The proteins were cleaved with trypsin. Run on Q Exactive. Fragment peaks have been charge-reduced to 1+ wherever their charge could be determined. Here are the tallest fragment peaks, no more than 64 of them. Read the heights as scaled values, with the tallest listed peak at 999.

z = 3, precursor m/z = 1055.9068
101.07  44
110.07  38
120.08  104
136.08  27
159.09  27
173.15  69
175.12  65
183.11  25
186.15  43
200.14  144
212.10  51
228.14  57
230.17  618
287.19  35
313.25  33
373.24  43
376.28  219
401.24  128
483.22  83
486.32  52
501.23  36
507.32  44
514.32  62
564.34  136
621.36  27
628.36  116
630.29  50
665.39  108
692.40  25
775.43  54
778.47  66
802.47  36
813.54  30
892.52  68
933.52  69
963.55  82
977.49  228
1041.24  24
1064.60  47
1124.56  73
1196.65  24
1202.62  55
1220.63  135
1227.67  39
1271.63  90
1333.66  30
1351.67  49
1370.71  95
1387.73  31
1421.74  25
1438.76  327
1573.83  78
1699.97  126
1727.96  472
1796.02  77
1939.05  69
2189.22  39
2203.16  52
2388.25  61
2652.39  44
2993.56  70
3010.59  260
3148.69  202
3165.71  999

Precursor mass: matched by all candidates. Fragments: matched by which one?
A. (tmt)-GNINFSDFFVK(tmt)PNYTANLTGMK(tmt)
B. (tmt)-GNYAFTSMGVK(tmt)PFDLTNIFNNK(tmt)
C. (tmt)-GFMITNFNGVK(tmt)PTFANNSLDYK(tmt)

Which one? A, (tmt)-GNINFSDFFVK(tmt)PNYTANLTGMK(tmt). Matching the b and y ions to the spectrum gives 26 for A, 3 for B and 3 for C.

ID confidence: very high, 99%
Ion assignments:
376.28 → y1
507.32 → y2
564.34 → y3
665.39 → y4
778.47 → y5
892.52 → y6
963.55 → y7
1064.60 → y8
1227.67 → y9
1438.76 → y11
1796.02 → y12
2189.22 → y15
2652.39 → y19
287.19 → b1
401.24 → b2
514.32 → b3
628.36 → b4
775.43 → b5
977.49 → b7
1124.56 → b8
1271.63 → b9
1370.71 → b10
1727.96 → b11
1939.05 → b13
2203.16 → b15
2388.25 → b17
1421.74 → y11-NH3
373.24 → a2
486.32 → a3
1699.97 → a11
3165.71 → parent
200.14 → int. NI-CO
212.10 → int. PN
228.14 → int. NI
120.08 → Imm-F
136.08 → Imm-Y
230.17 → intact tag